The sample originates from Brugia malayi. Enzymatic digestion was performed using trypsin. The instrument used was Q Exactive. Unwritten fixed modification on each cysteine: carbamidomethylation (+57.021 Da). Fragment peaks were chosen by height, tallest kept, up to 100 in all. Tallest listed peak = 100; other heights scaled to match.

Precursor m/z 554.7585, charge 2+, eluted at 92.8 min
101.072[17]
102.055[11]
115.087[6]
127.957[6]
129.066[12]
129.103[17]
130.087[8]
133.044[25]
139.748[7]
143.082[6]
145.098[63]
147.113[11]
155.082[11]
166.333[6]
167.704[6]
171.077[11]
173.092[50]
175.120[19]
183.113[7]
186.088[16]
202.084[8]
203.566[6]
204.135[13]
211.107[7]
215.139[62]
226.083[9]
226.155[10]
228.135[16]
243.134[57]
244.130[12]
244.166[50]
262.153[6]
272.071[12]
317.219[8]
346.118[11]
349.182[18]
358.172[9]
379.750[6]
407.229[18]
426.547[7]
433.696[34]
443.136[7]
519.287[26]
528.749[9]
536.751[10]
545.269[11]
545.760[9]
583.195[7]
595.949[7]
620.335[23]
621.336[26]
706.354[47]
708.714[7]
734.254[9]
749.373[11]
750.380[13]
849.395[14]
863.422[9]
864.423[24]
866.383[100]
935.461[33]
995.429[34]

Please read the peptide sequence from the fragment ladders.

At charge 2+, a precursor m/z of 554.7585 gives a neutral mass of 1107.502 Da.

y ions in order from the C-terminus, measured from water plus a proton (19.018):
y1 147.113: +128.095 = K
y2 244.166: +97.053 = P
y3 407.229: +163.063 = Y
y(n) 706.354: +299.125 = an unassigned stretch
y(n) 866.383: +160.029 = C(+57.02)
y(n) 995.429: +129.046 = E
Last y ion to MH+: 113.08 = L/I

These steps get as far as LEC[299.125]YPK, leaving the gaps open. Each L may be isoleucine.

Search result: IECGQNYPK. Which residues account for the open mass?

GQN weighs 299.123, for the gap of 299.125.
Calculated mass 1107.502 Da; observed 1107.502 Da.

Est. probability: 99%
Identified fragments: y7 866.383; a2 215.139; b2 243.134; y2 244.166; y6 706.354; y7++ 433.696; y8 995.429; immonium C(cam) 133.044; y3 407.229; y1-H2O 129.103; immonium Q 101.072; immonium E 102.055; internal CGQ 346.118; y1 147.113; y2-H2O 226.155; y1-NH3 130.087
Probably mixed in: TAANETGLSSR (2+, m/z 553.78): b2 173.092; y1 175.120; b3 244.130; y2 262.153; y3 349.182; b4 358.172; y5 519.287; y6 620.335; y8 863.422